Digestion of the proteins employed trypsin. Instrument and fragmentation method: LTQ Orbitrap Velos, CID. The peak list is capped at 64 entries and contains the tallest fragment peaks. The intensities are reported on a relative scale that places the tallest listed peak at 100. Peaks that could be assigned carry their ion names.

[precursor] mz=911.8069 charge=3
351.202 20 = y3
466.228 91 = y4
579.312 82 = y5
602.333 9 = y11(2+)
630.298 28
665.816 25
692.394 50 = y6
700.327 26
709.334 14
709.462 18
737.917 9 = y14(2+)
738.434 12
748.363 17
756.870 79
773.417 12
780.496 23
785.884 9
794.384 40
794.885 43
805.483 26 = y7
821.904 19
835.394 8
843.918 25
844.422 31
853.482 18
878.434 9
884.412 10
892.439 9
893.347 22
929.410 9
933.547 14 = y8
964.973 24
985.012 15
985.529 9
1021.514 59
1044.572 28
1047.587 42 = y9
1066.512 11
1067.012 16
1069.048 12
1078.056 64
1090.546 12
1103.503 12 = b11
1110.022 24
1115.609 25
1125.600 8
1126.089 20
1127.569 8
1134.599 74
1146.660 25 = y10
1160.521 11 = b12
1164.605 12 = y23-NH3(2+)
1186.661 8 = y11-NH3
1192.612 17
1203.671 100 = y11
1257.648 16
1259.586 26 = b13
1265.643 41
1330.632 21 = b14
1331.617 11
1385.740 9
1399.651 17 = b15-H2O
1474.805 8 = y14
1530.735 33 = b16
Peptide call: MGSISSSNEPLGVASIGVNQLLLDFGK
ID confidence: 99%
Theoretical neutral mass: 2732.4055 Da; Share of listed intensity explained: 38%; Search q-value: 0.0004